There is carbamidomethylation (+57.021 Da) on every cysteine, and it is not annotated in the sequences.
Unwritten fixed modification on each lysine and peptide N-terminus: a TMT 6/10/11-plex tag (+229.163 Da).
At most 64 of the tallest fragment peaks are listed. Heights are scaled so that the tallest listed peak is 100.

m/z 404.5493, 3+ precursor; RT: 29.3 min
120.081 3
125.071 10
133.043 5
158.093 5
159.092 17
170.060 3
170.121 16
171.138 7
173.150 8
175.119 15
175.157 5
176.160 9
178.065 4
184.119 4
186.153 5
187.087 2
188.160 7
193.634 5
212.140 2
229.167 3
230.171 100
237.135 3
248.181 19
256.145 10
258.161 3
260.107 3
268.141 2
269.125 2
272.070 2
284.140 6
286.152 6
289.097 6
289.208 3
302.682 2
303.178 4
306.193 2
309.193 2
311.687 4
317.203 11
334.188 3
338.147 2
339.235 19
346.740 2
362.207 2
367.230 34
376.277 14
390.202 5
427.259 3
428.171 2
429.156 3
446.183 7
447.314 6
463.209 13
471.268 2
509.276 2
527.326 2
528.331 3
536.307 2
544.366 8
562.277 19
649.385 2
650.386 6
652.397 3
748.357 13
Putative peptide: HPWVCQR
Certainty: 99%
Formula: C51[13C]4H83N16[15N]O12S; Precursor mass error: +2.3 ppm; Cleavages seen: 6 of 6; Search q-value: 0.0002; Measured neutral mass: 1210.626 Da
Peaks accounted for: [(133.043, "Imm-C(cam)"), (158.093, "y(1)-NH3"), (159.092, "Imm-W"), (175.119, "y(1)"), (184.119, "b(1)++"), (230.171, "tag ion"), (286.152, "y(2)-NH3"), (303.178, "y(2)"), (339.235, "a(1)"), (367.230, "b(1)"), (446.183, "y(3)-NH3"), (463.209, "y(3)"), (562.277, "y(4)"), (748.357, "y(5)")]

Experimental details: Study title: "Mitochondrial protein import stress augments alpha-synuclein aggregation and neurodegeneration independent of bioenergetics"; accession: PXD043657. Organism(s): Mus musculus. Recorded for this sample: material: spinal cord, Triton X-100 insoluble fraction; extract: 0.5% Triton X-100 insoluble fraction. Digest: trypsin. Acquired on Orbitrap Fusion Lumos.